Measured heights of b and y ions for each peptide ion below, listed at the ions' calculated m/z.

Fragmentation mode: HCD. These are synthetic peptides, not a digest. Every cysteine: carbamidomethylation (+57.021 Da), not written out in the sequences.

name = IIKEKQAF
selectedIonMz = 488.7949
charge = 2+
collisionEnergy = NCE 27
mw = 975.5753
mz;RA;Ion
166.086;13;y1
227.175;27;b2
237.123;10;y2
355.270;1;b3
365.182;3;y3
370.737;2;b6^2
375.711;46;y6^2
406.255;15;b7^2
432.253;32;y7^2
484.313;4;b4
493.277;8;y4
612.408;3;b5
622.320;19;y5
740.466;6;b6
750.414;100;y6
811.504;5;b7
863.499;14;y7
END

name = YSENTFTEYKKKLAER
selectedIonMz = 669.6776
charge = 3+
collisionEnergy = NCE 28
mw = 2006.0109
mz;RA;Ion
175.119;9;y1
251.103;29;b2
304.162;2;y2
308.692;1;y5^2
372.740;3;y6^2
375.199;6;y3
380.145;3;b3
436.787;3;y7^2
488.283;10;y4
494.188;3;b4
518.319;10;y8^2
582.840;5;y9^2
595.236;2;b5
616.378;13;y5
633.364;23;y10^2
706.898;42;y11^2
744.473;11;y6
757.422;38;y12^2
760.375;2;b12^2
814.444;61;y13^2
872.568;5;y7
878.965;87;y14^2
916.957;1;b15^2
922.481;100;y15^2
1035.631;6;y8
1164.674;3;y9
1265.721;5;y10
1412.790;1;y11
END

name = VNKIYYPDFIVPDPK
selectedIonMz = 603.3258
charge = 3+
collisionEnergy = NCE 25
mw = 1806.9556
mz;RA;Ion
147.113;19;y1
244.166;98;y2
278.160;3;y5^2
334.703;1;y6^2
342.214;7;b3
359.193;2;y3
391.216;2;b6^2
439.742;4;b7^2
455.298;8;b4
456.245;75;y4
497.256;11;b8^2
514.277;36;y9^2
555.314;90;y5
570.790;18;b9^2
595.808;4;y10^2
618.361;24;b5
627.332;6;b10^2
668.398;58;y6
781.424;100;b6
815.466;34;y7
831.432;8;b14^2
878.477;2;b7
930.493;21;y8
993.504;47;b8
1027.546;16;y9
1140.572;38;b9
1253.656;9;b10
1353.672;1;y11
END

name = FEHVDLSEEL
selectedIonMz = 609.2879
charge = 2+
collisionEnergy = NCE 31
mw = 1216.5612
mz;RA;Ion
132.102;100;y1
414.177;81;b3
513.246;43;b4
628.273;68;b5
741.357;62;b6
828.389;46;b7
957.431;44;b8
1086.474;41;b9
END

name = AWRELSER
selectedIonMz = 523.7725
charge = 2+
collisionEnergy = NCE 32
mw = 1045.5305
mz;RA;Ion
175.119;100;y1
258.124;16;b2
304.162;4;y2
391.194;14;y3
395.214;13;y6^2
414.225;15;b3
436.717;4;b7^2
488.254;6;y7^2
504.278;19;y4
543.267;11;b4
633.320;42;y5
656.352;14;b5
743.383;20;b6
872.426;63;b7
END

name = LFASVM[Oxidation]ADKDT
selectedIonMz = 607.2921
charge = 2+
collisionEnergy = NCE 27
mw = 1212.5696
mz;RA;Ion
120.066;28;y1
235.092;5;y2
261.160;99;b2
332.197;23;b3
363.187;12;y3
398.181;3;y7^2
419.229;7;b4
477.216;12;y9^2
478.214;7;y4
518.297;6;b5
547.763;18;b10^2
549.251;15;y5
550.750;4;y10^2
696.287;31;y6
795.355;17;y7
851.397;7;b8
882.387;40;y8
953.424;100;y9
979.492;3;b9
1094.519;8;b10
1100.493;21;y10
END